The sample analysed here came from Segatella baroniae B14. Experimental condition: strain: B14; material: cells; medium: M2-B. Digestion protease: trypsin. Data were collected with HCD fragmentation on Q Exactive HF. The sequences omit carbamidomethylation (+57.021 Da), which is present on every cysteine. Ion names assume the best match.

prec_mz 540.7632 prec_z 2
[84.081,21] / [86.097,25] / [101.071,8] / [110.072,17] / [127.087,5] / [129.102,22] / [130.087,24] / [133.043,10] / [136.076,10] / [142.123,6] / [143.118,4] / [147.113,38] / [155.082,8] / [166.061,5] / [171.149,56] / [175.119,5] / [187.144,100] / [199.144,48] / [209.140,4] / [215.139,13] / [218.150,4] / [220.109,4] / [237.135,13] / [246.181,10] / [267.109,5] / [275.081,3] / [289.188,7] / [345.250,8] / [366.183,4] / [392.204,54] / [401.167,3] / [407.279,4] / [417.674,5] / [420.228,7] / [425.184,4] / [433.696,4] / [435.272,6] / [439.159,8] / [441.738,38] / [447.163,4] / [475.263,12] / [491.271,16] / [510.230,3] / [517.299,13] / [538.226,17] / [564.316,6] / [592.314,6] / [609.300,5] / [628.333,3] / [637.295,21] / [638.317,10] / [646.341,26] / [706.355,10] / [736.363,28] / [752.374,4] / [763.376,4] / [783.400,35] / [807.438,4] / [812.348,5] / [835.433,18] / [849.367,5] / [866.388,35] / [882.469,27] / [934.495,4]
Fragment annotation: 84.081 immonium K-NH3 | 86.097 immonium L/I | 129.102 y1-H2O | 130.087 y1-NH3 | 133.043 immonium C(cam) | 147.113 y1 | 187.144 a2 | 215.139 b2 | 218.150 y2 | 289.188 y3 | 420.228 y4 | 425.184 y8-NH3^2+ | 433.696 y8^2+ | 447.163 int CNTA | 491.271 y5 | 592.314 y6 | 706.355 y7 | 849.367 y8-NH3 | 866.388 y8
Peptide: TICNTAMAAK [0.99]
Molecular formula: C43H77N13O15S2 | Calculated mass: 1079.5104 Da | Intensity explained: 38% | Bond coverage: 8 of 9 | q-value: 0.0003 | Protein: Xaa-Pro aminopeptidase (pepP, D8DZF0)
Likely interfering peptide: VVVHEGDVVK (2+, m/z 540.81): 199.144 b2 | 246.181 y2 | 345.250 y3 | 435.272 b4 | 517.299 y5 | 564.316 b5 | 646.341 y6 | 736.363 b7 | 783.400 y7 | 835.433 b8 | 882.469 y8 | 934.495 b9